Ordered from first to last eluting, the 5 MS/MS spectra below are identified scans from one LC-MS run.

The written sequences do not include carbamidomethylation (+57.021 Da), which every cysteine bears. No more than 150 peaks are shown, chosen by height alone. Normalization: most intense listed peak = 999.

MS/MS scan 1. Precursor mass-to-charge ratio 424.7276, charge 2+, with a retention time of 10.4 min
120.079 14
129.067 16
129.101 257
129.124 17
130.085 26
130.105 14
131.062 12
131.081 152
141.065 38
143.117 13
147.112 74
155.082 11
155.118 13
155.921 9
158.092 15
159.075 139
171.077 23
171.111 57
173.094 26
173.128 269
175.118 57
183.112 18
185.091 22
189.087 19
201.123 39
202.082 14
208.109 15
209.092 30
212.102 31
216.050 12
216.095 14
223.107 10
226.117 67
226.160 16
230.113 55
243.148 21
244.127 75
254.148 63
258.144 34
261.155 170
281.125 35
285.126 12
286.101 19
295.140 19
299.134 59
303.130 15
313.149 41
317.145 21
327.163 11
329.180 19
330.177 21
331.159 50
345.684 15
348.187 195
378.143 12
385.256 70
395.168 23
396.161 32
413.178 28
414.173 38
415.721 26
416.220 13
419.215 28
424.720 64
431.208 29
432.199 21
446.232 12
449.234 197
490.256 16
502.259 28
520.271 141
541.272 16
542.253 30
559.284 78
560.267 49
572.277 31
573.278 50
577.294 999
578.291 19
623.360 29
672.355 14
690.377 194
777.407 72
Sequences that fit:
1) ASIGATSNK (prob. 99%)
Protein: Citramalyl-CoA lyase, mitochondrial (Clybl, Q8R4N0)
Explained peaks:
y1	147.112
y2	261.155
y3	348.187
y4	449.234
y5	520.271
y6	577.294
y7	690.377
y8	777.407
b2	159.075
b4	329.180
y1-H2O	129.101
y1-NH3	130.085
y2-NH3	244.127
y3-H2O	330.177
y3-NH3	331.159
y5-H2O	502.259
y6-H2O	559.284
y6-NH3	560.267
b2-H2O	141.065
b3-H2O	254.148
a2	131.081
parent-H2O^2	415.721
internal GA	129.067
internal IG-CO	143.117
internal TS-H2O	171.077
internal IG	171.111
internal SI-CO	173.128
internal SI-H2O	183.112
internal TS	189.087
internal SI	201.123
internal SN	202.082
internal GAT-H2O	212.102
internal GAT	230.113
internal SIG	258.144
internal TSN	303.130
internal GATS	317.145
y1-H2O iso1	130.105
parent-H2O^2 iso1	416.220

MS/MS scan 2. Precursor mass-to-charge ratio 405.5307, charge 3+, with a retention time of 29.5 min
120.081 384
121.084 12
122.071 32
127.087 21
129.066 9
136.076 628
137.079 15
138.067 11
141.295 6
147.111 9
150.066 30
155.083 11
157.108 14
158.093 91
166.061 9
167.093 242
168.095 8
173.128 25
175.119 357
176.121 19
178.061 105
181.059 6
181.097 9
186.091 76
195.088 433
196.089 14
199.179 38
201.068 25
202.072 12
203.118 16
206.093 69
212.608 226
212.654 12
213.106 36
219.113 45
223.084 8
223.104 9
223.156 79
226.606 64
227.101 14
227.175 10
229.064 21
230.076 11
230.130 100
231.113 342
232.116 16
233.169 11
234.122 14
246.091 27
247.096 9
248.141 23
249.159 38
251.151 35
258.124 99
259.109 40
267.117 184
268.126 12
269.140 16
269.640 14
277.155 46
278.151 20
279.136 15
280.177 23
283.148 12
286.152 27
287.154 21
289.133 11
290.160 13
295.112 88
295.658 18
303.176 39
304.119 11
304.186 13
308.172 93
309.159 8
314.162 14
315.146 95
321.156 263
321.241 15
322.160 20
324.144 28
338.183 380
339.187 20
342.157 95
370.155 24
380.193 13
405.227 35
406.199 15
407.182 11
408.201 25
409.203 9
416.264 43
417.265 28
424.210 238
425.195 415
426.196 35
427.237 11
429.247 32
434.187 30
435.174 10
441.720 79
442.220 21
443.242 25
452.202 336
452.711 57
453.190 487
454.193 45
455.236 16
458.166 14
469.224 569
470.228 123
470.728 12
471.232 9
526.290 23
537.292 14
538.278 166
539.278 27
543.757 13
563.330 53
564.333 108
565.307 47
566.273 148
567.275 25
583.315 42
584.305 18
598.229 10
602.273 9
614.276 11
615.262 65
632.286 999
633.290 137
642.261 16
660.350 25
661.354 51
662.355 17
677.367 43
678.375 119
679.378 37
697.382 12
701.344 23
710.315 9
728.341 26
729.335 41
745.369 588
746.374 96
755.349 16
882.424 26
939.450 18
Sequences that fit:
1) QFGHIYMYR (prob. 99%)
Protein: Urocanate hydratase (Uroc1, Q8VC12)
Explained peaks:
y1	175.119
y2	338.183
y3	469.224
y4	632.286
y5	745.369
y6	882.424
y6^2	441.720
y7	939.450
y8^2	543.757
y1-H2O	157.108
y1-NH3	158.093
y2-NH3	321.156
y4-H2O	614.276
y4-NH3	615.262
b2-H2O	258.124
b2-NH3	259.109
b3-H2O	315.146
b4-H2O	452.202
b4-NH3	453.190
b4-H2O^2	226.606
b4-NH3^2	227.101
b5-NH3	566.273
b5-H2O^2	283.148
b6-NH3	729.335
a2	248.141
internal GH-CO	167.093
internal GH	195.088
internal HI-CO	223.156
internal IY-CO	249.159
internal HI	251.151
internal YM-CO	267.117
internal IY	277.155
internal YM	295.112
internal GHI	308.172
internal FGH	342.157
internal GHIY	471.232
immonium F	120.081
immonium Y	136.076
immonium F iso1	121.084
immonium Y iso1	137.079
internal GH-CO iso1	168.095
y1 iso1	176.121
internal GH iso1	196.089
y2-NH3 iso1	322.160
y2 iso1	339.187
y6^2 iso1	442.220
b4-NH3 iso1	454.193
y3 iso1	470.228
b5-NH3 iso1	567.275
y4 iso1	633.290
y5 iso1	746.374

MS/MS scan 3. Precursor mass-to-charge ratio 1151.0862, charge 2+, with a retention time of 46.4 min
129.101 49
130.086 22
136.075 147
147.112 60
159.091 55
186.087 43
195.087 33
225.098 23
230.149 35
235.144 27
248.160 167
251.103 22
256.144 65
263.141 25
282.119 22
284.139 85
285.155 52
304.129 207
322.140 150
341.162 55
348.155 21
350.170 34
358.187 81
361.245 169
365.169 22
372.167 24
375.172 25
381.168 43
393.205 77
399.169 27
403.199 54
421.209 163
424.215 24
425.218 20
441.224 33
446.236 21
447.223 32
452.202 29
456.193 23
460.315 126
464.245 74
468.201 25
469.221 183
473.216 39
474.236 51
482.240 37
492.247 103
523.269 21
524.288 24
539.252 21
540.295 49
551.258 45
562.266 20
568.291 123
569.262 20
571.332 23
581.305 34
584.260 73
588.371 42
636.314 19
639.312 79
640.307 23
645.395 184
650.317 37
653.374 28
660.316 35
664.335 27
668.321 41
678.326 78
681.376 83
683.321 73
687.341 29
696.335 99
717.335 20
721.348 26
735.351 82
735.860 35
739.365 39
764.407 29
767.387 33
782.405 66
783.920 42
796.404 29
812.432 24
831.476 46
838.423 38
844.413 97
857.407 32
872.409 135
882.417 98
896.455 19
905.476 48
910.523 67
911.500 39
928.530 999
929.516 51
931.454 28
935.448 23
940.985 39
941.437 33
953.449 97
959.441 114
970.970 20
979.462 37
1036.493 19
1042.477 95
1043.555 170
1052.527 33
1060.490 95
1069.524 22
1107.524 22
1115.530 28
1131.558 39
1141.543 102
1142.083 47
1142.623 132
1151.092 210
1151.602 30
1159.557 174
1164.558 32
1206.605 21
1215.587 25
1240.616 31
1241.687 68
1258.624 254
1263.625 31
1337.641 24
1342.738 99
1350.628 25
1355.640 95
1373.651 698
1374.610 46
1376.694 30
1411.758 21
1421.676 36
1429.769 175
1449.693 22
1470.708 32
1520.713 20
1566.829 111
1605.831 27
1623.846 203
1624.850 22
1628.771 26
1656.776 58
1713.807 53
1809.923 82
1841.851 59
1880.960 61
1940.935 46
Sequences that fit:
1) ASYVAWGHSTVVDPWGQVLTK (prob. 99%)
Protein: Omega-amidase NIT2 (Nit2, Q9JHW2)
Explained peaks:
y1	147.112
y2	248.160
y3	361.245
y4	460.315
y5	588.371
y6	645.395
y7	831.476
y8	928.530
y9	1043.555
y10	1142.623
y11	1241.687
y12	1342.738
y13	1429.769
y14	1566.829
y14^2	783.920
y15	1623.846
y15^2	812.432
y16	1809.923
y16^2	905.476
y17	1880.960
y17^2	940.985
b3	322.140
b4	421.209
b5	492.247
b6	678.326
b7	735.351
b8	872.409
b9	959.441
b10	1060.490
b11	1159.557
b12	1258.624
b13	1373.651
b14	1470.708
b15	1656.776
b16	1713.807
b16^2	857.407
b17	1841.851
b18	1940.935
y1-H2O	129.101
y1-NH3	130.086
y2-H2O	230.149
y8-H2O	910.523
y8-NH3	911.500
y13-H2O	1411.758
y15-H2O	1605.831
y16-H2O^2	896.455
b3-H2O	304.129
b4-H2O	403.199
b5-H2O	474.236
b6-H2O	660.316
b7-H2O	717.335
b9-H2O	941.437
b10-H2O	1042.477
b11-H2O	1141.543
b12-H2O	1240.616
b13-H2O	1355.640
b20-NH3^2	1069.524
a8	844.413
a11	1131.558
parent-H2O^2	1142.083
parent^2	1151.092
internal GQ	186.087
internal GH	195.087
internal HS	225.098
internal YV-CO	235.144
internal SY	251.103
internal PW-CO	256.144
internal YV	263.141
internal GHS	282.119
internal PW	284.139
internal GQV	285.155
internal PWG	341.162
internal SYV	350.170
internal WGQ	372.167
internal WGH	381.168
internal DPW	399.169
internal HSTV	425.218
internal AWGH	452.202
internal WGHS	468.201
internal PWGQ	469.221
internal PWGQV	568.291
internal PWGQVL	681.376
immonium Y	136.075
immonium W	159.091
parent^2 iso1	1151.602
y15 iso1	1624.850

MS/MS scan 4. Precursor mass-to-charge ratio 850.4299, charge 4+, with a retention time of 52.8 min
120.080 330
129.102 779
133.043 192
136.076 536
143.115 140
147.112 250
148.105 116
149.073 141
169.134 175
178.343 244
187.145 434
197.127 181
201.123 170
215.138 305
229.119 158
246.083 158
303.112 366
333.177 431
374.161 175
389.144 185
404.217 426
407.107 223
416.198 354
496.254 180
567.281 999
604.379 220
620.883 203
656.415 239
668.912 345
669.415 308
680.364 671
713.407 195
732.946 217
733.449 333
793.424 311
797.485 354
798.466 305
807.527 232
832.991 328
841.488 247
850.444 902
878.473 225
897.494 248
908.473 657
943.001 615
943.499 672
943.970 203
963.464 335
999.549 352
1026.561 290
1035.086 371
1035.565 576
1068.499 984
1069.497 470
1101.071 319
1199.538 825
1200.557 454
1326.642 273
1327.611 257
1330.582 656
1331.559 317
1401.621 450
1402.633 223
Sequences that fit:
1) VKKPVIAAVNGYALGGGCELAMMCDIIYAGEK (prob. 90%)
Protein: Enoyl-CoA hydratase, mitochondrial (Echs1, Q8BH95)
Explained peaks:
y1	147.112
y3	333.177
y4	404.217
y5	567.281
y6	680.364
y8	908.473
y9	1068.499
y10	1199.538
y11	1330.582
y12	1401.621
b12^2	620.883
b17^2	798.466
b18^2	878.473
b19^2	943.001
b20^2	999.549
y1-H2O	129.102
b15-NH3^2	732.946
b21-NH3^2	1026.561
internal PV-CO	169.134
internal PV	197.127
internal DI-CO	201.123
internal DI	229.119
internal MCD	407.107
immonium C(cam)	133.043
immonium Y	136.076
b15-NH3^2 iso1	733.449
b19^2 iso1	943.499
y9 iso1	1069.497
y12 iso1	1402.633

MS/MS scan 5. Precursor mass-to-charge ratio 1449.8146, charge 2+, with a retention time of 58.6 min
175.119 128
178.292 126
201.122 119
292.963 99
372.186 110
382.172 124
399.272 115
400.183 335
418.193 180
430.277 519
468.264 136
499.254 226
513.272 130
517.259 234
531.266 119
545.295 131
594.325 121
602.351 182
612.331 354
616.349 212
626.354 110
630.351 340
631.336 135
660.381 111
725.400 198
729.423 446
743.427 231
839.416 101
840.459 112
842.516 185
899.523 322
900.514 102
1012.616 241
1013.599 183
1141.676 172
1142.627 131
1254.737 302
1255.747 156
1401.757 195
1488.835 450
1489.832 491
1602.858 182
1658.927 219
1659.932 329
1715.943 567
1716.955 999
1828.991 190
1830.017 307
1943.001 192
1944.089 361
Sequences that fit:
1) SGSSVVLIVNNLGGLSFLELGIIADAAIR (prob. 99%)
Protein: Triokinase/FMN cyclase (Tkfc, Q8VC30)
Explained peaks:
y1	175.119
y4	430.277
y5	545.295
y6	616.349
y7	729.423
y8	842.516
y9	899.523
y10	1012.616
y11	1141.676
y12	1254.737
y14	1488.835
y16	1658.927
y17	1715.943
b5	418.193
b6	517.259
b7	630.351
b8	743.427
b5-H2O	400.183
b6-H2O	499.254
b7-H2O	612.331
a7	602.351
internal LS	201.122
y12 iso1	1255.747
y14 iso1	1489.832
y16 iso1	1659.932
y17 iso1	1716.955

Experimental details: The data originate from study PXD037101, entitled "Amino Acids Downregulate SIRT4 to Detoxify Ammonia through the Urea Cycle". Organism of origin: Mus musculus. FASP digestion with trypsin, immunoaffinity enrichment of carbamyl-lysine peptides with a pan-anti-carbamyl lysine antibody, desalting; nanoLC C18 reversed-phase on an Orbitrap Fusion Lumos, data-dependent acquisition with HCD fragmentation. The sample: material: liver; extract: carbamyl-lysine peptide immunoenrichment. Digestion was done with trypsin. MS/MS on Orbitrap Fusion Lumos, fragmentation by HCD.